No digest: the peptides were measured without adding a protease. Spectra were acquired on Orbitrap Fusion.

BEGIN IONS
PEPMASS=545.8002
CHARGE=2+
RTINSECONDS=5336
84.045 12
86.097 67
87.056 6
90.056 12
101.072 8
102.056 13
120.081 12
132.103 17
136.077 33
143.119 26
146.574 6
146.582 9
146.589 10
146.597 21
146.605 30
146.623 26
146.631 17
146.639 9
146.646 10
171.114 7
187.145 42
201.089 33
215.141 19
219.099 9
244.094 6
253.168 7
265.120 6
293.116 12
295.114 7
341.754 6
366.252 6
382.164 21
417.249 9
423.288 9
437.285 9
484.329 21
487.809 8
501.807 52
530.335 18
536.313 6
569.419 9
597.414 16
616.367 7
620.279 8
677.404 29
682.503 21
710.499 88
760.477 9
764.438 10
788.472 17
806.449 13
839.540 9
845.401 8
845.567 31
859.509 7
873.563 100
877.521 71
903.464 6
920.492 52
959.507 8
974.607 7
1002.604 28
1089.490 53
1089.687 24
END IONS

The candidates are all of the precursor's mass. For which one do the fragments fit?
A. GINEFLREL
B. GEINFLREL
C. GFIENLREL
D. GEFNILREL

Choice A, GINEFLREL. b and y ions matched in the spectrum: 8 for A, 5 for B, 4 for C and 4 for D.

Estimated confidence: 0.99
Peak identities: immonium E-H2O 84.045 | immonium L/I 86.097 | immonium N 87.056 | immonium E 102.056 | immonium F 120.081 | y1 132.103 | a2 143.119 | b2 171.114 | y3 417.249 | y4 530.335 | y5 677.404 | y6 806.449 | y7-NH3 903.464 | y7 920.492 | b8 959.507
Likely interfering peptide: TLLRLLYEA/2 at m/z 546.33, with y1 90.056 | b2 215.141 | y2 219.099 | y3 382.164 | b4 484.329 | b5 597.414 | b6 710.499 | y6 764.438 | b7 873.563 | y7 877.521 | b8 1002.604